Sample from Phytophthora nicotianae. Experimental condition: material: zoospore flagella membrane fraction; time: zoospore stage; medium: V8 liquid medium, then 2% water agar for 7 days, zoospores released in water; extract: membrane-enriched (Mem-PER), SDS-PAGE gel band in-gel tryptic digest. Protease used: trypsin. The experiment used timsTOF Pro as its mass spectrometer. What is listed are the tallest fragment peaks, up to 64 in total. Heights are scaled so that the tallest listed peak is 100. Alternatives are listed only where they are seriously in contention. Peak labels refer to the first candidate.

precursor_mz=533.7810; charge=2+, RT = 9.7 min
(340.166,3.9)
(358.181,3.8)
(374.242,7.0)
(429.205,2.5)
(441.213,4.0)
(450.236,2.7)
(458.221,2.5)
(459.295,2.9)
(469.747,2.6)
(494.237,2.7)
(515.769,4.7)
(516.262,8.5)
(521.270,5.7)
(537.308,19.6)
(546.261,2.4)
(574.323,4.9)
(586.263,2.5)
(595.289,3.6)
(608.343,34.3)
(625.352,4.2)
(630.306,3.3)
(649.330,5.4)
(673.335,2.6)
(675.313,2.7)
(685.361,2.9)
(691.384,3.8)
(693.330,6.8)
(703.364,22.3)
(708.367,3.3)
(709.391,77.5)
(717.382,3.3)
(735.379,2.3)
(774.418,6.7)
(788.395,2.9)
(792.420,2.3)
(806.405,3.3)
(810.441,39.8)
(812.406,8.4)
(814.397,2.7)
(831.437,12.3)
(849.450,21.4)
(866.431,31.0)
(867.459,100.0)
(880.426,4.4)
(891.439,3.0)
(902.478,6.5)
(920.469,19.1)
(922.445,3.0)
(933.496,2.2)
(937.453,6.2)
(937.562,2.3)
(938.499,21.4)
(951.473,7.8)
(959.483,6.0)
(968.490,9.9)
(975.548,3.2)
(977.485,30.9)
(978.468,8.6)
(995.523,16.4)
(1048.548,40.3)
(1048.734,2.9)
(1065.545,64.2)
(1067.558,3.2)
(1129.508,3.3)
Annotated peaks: y3 +LNK = 374.24, y4 +Y = 537.31, y5 +A = 608.34, y6 +T = 709.39, y7 +T = 810.44, y8 +G = 867.46, y9 +A = 938.50, y9²⁺ = 469.75, y10 +G = 995.52, b8 = 693.33, b9 +L = 806.41, y6-H2O = 691.38, y7-H2O = 792.42, y8-H2O = 849.45, b5-H2O = 340.17, b6-H2O = 441.21, b8-H2O = 675.31, b9-H2O = 788.40
Interpretation: AGAGTTAYLNK
Conf.: 0.99
Not ruled out: none close
Modified residues: none | Molecular formula: C46H75N13O16 | Calculated monoisotopic mass: 1065.5455 Da | Matched intensity: 49% | Cleavages seen: 9 of 10 | Order not fixed by the main ion series: N10-K11
Likely interfering peptide: AQYEDIAQK, charge 2, m/z 533.27; its peaks: y4 = 459.30, y5 = 574.32, y6 = 703.36, y7 = 866.43